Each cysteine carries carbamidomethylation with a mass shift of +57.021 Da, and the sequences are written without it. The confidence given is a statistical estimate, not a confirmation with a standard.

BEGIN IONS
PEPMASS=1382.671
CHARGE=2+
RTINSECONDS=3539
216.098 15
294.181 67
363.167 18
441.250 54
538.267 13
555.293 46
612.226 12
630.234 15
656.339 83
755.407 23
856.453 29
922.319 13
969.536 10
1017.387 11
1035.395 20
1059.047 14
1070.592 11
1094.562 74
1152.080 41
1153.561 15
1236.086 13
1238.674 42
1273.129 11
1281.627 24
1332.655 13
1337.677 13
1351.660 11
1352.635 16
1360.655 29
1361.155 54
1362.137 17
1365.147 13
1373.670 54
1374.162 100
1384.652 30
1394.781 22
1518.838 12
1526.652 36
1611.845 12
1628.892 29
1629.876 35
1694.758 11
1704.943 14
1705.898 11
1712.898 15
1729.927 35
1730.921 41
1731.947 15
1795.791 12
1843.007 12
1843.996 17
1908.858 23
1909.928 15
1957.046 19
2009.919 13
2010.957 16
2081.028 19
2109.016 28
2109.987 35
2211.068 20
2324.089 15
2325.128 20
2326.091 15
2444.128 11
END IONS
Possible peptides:
1. TTSGDDACNLTSFRPATLTVTNFFK: almost certain
Modified residues: only the fixed ones
Theoretical neutral mass: 2763.3174 Da
Backbone bonds with an ion: 18 of 24
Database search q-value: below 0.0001
From protein: Dedicator of cytokinesis protein 7 (DOCK7, Q96N67)
Identified fragments:
int. TN: 216.098
y2: 294.181
int. TNF: 363.167
y3: 441.250
y4-NH3: 538.267
y4: 555.293
b7-H2O: 630.234
y5: 656.339
y6: 755.407
y7: 856.453
b9: 922.319
y8: 969.536
b10-H2O: 1017.387
b10: 1035.395
y18++: 1059.047
y9: 1070.592
y19++: 1094.562
y20++: 1152.080
b23++: 1236.086
y11: 1238.674
y23++: 1281.627
parent-H2O++: 1373.670
parent-NH3++: 1374.162
y12: 1394.781
b14: 1526.652
y14-NH3: 1611.845
y14: 1628.892
b16: 1694.758
y15-NH3: 1712.898
y15: 1729.927
y15 isotope: 1730.921
b17: 1795.791
y16: 1843.007
y16 isotope: 1843.996
b18: 1908.858
y17: 1957.046
b19: 2009.919
b20: 2109.016
b22: 2324.089

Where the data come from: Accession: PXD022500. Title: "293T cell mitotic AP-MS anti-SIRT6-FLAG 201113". The sample was sourced from Homo sapiens. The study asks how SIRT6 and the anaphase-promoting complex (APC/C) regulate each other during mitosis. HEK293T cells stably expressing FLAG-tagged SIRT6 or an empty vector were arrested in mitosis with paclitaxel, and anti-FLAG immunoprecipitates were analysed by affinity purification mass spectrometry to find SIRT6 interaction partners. Conditions of this sample: strain: HEK293T; material: cells; treatment: paclitaxel (mitotic arrest); time: mitosis; medium: DMEM with 10% fetal bovine serum; extract: anti-FLAG immunoprecipitation, in-gel digest. The peptides result from digestion with trypsin. These are HCD spectra acquired on Q Exactive HF.